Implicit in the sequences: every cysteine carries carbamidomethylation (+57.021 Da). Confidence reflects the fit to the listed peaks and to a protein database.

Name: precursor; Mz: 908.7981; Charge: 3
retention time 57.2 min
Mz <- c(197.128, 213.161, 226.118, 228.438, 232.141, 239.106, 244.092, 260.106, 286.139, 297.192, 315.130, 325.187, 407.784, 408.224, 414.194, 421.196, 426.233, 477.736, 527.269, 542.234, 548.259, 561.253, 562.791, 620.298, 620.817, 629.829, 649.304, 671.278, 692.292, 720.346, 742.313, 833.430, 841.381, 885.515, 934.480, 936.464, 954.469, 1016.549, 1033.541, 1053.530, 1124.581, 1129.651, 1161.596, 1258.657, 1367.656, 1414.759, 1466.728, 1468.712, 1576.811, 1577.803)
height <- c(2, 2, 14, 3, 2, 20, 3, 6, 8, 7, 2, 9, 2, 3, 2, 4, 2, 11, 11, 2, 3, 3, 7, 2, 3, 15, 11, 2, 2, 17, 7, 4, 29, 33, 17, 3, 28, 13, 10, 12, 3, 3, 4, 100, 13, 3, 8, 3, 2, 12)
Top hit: FHEQEAVIVADAGVPGAVTIATNMAGR
Conf.: 99%
Alternative assignments: none in contention
Formula: C118H190N34O38S | Calculated mass: 2723.3701 Da | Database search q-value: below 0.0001 | Protein: Protein translocase subunit SecA (secA, B8H392) | Protein's organism: Caulobacter vibrioides | Order taken from the database: F1-Q4, G16-A17, N23-A25, G26-R27
Fragment assignments: {"232.141": "y2", "548.259": "y5", "649.304": "y6", "720.346": "y7", "833.430": "y8", "934.480": "y9", "1033.541": "y10", "1161.596": "y12", "1258.657": "y13", "629.829": "y13^2+", "1414.759": "y15", "542.234": "b4", "671.278": "b5", "742.313": "b6", "841.381": "b7", "421.196": "b7^2+", "954.469": "b8", "477.736": "b8^2+", "1053.530": "b9", "527.269": "b9^2+", "1124.581": "b10", "562.791": "b10^2+", "620.298": "b11^2+", "1367.656": "b13", "1466.728": "b14", "620.817": "y13-18^2+", "936.464": "b8-18", "197.128": "int VP", "213.161": "int VI", "226.118": "int PGA", "244.092": "int DAG", "260.106": "int MAG", "286.139": "int VAD", "315.130": "int ADAG", "325.187": "int AGVP", "426.233": "int PGAVT"}

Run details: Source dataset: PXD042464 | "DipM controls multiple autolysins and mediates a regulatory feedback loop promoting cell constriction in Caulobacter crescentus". The biological material was derived from Caulobacter vibrioides. Recorded for this sample: strain: NA1000 derivative; material: cells; extract: anti-FLAG co-immunoprecipitation after formaldehyde crosslinking. The sample was digested using trypsin. Recorded with HCD fragmentation (instrument: Q Exactive Plus).